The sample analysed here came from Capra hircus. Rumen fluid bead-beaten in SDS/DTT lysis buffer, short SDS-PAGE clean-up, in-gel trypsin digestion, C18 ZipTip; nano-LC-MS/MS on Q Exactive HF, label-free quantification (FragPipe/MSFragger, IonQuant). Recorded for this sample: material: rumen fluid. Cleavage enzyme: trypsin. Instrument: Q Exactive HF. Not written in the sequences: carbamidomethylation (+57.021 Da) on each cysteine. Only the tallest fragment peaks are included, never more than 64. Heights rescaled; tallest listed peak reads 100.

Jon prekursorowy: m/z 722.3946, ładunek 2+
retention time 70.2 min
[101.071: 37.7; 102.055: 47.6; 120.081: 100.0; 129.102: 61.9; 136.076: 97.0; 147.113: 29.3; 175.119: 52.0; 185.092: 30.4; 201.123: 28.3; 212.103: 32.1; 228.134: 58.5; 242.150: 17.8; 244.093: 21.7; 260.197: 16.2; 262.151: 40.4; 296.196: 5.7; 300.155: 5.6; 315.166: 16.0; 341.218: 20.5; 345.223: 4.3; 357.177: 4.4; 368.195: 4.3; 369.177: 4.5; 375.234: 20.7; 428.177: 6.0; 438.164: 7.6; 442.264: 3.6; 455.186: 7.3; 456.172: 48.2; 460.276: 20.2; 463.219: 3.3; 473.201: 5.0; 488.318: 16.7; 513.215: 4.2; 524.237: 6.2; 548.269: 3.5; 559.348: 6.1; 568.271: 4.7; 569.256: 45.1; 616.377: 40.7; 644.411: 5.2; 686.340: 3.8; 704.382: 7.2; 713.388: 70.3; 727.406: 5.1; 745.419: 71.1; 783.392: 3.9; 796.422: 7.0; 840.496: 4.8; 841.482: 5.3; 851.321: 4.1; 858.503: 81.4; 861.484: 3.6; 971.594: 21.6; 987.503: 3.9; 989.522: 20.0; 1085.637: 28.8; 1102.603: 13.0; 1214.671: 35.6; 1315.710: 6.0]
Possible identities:
- QTENLLEQLISR - 99%
Modifications: none
Molecular formula: C61H106N18O22
Calculated monoisotopic mass: 1442.7729 Da
Matched intensity: 64%
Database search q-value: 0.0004
Source protein: BPI fold containing family A member 2 (BPIFA2, A0A452ELD7)
Observed mass: 1442.775 Da
Assignments: 858.503 (y7); 745.419 (y6); 713.388 (precursor-H2O 2+); 228.134 (internal NL); 175.119 (y1); 456.172 (b4-NH3); 102.055 (imm E); 569.256 (b5-NH3); 616.377 (y5); 262.151 (y2); 101.071 (a1); 1214.671 (y10); 212.103 (b2-H2O); 1085.637 (y9); 201.123 (internal IS); 244.093 (internal EN); 971.594 (y8); 375.234 (y3); 341.218 (internal NLL); 242.150 (internal QL); 488.318 (y4); 455.186 (b4-H2O); 1315.710 (y11); 841.482 (y7-NH3); 727.406 (y6-H2O); 473.201 (b4); 840.496 (y7-H2O); 568.271 (b5-H2O); 357.177 (internal ENL); 442.264 (internal QLIS)